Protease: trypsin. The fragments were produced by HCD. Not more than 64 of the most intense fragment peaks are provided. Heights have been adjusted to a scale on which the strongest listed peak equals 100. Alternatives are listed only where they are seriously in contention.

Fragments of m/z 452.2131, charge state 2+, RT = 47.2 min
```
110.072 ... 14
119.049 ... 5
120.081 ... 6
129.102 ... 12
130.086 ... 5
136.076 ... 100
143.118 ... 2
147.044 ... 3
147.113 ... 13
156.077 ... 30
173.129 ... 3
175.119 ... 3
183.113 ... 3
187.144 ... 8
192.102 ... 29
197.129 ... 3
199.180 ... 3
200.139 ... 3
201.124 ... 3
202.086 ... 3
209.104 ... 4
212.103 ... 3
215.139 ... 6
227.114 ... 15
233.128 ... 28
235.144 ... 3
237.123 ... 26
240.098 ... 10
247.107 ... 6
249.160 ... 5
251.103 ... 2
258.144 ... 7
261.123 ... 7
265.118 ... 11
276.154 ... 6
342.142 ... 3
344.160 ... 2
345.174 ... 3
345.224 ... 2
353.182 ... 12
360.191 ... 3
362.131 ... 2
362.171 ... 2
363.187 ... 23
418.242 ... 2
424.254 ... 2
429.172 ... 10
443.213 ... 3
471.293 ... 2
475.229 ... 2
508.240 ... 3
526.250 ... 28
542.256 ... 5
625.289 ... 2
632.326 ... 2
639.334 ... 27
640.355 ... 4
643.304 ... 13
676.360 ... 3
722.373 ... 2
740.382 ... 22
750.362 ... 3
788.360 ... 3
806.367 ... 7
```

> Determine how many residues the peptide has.
8 residues.

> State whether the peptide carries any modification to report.
None to report.

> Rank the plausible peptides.
PYTLSDAH - 99%

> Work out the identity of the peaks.
156.077  y1
227.114  y2
342.142  y3
429.172  y4
542.256  y5
643.304  y6
806.367  y7
261.123  b2
362.171  b3
209.104  y2-H2O
625.289  y6-H2O
788.360  y7-H2O
344.160  b3-H2O
233.128  a2
173.129  int. LS-CO
183.113  int. LS-H2O
187.144  int. TL-CO
197.129  int. TL-H2O
201.124  int. LS
215.139  int. TL
237.123  int. YT-CO
247.107  int. YT-H2O
265.118  int. YT
110.072  Imm-H
136.076  Imm-Y

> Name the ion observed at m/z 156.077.
m/z: 156.077 | Ion: y1 | Description: the last residue (H), charge 1+

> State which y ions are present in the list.
y1, y2, y3, y4, y5, y6 and y7.

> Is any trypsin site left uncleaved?
The peptide contains none.

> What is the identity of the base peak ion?
Identity of m/z 136.076: Imm-Y - the immonium ion of tyrosine.